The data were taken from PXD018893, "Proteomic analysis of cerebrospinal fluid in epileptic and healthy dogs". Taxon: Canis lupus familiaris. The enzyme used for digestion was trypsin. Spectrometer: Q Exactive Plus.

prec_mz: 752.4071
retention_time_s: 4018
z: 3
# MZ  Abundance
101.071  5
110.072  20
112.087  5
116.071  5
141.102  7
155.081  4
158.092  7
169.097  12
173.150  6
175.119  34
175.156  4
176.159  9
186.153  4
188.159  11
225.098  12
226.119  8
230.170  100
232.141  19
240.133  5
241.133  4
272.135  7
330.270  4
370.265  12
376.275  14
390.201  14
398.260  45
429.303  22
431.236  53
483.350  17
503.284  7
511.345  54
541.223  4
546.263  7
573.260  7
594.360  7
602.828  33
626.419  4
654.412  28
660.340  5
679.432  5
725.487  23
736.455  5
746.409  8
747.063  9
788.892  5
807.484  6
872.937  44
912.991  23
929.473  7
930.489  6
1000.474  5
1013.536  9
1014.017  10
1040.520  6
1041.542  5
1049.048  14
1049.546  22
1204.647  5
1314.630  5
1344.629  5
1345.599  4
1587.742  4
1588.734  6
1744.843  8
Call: [TMT6plex]-PALPAGAEDTAK[TMT6plex]EDAANR
Conf.: 99%
Molecular formula: C90[13C]8H161N25[15N]2O33; Calculated monoisotopic mass: 2254.1959 Da; Error: +1.6 ppm; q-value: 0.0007; From protein: Gelsolin (GSN, A0A8I3P0N3); Location: 367-384; Order not shown by the fragments: P1-A2, P4-A5, T10-E13, A15-N17
Ions assigned: {"112.09": "Imm-R-NH3", "141.10": "internal-PA-CO", "158.09": "y1-NH3", "169.10": "internal-PA", "175.12": "y1", "226.12": "internal-PAG", "230.17": "cleaved tag", "272.14": "y2-NH3", "370.27": "a2", "398.26": "b2", "429.30": "internal-AK[TMT6plex]", "431.24": "y4", "483.35": "a3", "511.35": "b3", "541.22": "internal-PAGAED", "546.26": "y5", "602.83": "y9²⁺", "660.34": "y10²⁺", "679.43": "b5", "736.46": "b6", "746.41": "p-H2O³⁺", "788.89": "y13²⁺", "807.48": "b7", "872.94": "y15²⁺", "912.99": "b14²⁺", "929.47": "y16²⁺", "1204.65": "y9"}